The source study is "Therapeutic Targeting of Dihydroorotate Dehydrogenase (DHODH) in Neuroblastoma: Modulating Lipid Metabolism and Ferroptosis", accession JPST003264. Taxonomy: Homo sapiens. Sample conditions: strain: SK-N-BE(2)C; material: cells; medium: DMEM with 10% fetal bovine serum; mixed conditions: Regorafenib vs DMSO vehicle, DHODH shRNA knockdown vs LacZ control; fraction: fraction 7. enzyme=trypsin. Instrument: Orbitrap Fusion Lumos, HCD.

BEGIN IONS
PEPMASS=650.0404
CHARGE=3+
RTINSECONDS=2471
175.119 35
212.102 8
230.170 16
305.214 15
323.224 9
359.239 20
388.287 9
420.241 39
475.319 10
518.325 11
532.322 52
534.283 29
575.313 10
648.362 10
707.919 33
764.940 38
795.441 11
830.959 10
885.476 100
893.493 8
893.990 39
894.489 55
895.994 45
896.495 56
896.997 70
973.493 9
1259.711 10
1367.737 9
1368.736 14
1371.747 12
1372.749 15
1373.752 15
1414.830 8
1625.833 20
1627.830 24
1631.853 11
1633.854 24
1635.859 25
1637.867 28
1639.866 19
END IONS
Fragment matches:
mz,ion
175.119,y1
359.239,y3
575.313,y5
885.476,y8
1414.830,y10
707.919,y10++
764.940,y11++
420.241,b1
534.283,b2
532.322,b4++
795.441,b9++
830.959,b10++
305.214,cleaved tag
Likeliest peptide: (tmtpro)-DNPK(tmtpro)PNVSEALR 99%
Molecular formula: C72[13C]14H144N20[15N]4O26; Theoretical neutral mass: 1947.1035 Da; Organism: Homo sapiens; Precursor neutral mass: 1947.099 Da; Residues whose order the peaks leave open: P3-K4, P5-V7, S8-E9